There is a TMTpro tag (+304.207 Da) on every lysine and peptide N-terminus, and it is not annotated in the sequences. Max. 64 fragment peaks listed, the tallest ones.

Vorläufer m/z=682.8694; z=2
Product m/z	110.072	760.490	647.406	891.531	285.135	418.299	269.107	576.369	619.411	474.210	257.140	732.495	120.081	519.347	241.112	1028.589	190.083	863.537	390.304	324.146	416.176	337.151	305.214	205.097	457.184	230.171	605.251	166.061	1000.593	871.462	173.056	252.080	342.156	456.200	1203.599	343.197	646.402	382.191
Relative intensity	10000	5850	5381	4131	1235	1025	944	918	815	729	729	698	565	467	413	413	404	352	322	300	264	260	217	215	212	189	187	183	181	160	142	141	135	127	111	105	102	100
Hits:
  LTGAIMHFGN (0.99)
Mods: only the fixed ones; Formula: C55[13C]7H98N14[15N]2O16S; Calculated monoisotopic mass: 1363.7243 Da; Matched intensity: 97%; Cleavages seen: 8 of 9; Observed mass: 1363.724 Da; Order taken from the database: G9-N10
Peak annotations:
imm. H: 110.072
imm. F: 120.081
y2-NH3: 173.056
y2: 190.083
FG internal: 205.097
MH-CO internal: 241.112
HF-CO internal: 257.140
MH internal: 269.107
HF internal: 285.135
intact tag: 305.214
y3: 337.151
HFG internal: 342.156
TGAI internal: 343.197
IMH internal: 382.191
a1: 390.304
MHF internal: 416.176
b1: 418.299
y4-H2O: 456.200
y4-NH3: 457.184
y4: 474.210
b2: 519.347
b3: 576.369
y5: 605.251
a4: 619.411
b4: 647.406
a5: 732.495
b5: 760.490
a6: 863.537
b6: 891.531
a7: 1000.593
b7: 1028.589

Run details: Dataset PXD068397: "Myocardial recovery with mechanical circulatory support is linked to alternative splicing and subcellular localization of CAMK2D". The sample was taken from Homo sapiens. The study seeks molecular signatures of myocardial recovery (reverse remodeling) after left ventricular assist device support in heart failure. Paired pre- and post-LVAD myocardial samples from responders and non-responders, plus non-failing control hearts, were profiled by RNA-seq and TMT proteomics and phosphoproteomics, with follow-up in rodent cardiomyocytes and engineered heart tissues. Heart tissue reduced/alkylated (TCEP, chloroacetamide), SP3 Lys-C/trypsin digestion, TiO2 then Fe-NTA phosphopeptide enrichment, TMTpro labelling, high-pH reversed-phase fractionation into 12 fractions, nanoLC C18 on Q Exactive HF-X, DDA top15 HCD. Proteins were subjected to digestion with trypsin. For these measurements the instrument was Q Exactive HF-X. The software merged each recognised isotope cluster into one peak at charge 1.